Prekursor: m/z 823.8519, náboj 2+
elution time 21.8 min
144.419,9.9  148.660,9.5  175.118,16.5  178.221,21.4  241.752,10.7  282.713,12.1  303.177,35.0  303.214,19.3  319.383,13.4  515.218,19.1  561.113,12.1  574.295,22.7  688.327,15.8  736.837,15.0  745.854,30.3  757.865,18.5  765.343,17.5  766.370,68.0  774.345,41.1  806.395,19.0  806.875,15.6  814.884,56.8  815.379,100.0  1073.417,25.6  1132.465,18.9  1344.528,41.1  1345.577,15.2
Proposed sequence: REGGDGEEQDVGDAGR
Estimated probability: 0.90
PTMs: none | Precursor error: -2.2 ppm | Intensity explained: 26% | Protein's organism: Homo sapiens | Measured neutral mass: 1645.689 Da | Residues the ladder does not order: R1-D5, G6-D10, V11-D13, A14-G15
Fragment matches:
y1+	175.118
y3+	303.177
b5+	515.218
y6+	574.295
b10+	1073.417
y11+	1132.465
b13+	1344.528

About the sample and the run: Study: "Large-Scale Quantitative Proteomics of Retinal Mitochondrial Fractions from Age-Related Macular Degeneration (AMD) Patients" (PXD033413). The material is from Homo sapiens. Protein digestion was performed with trypsin. The spectra were recorded on Orbitrap Fusion Lumos.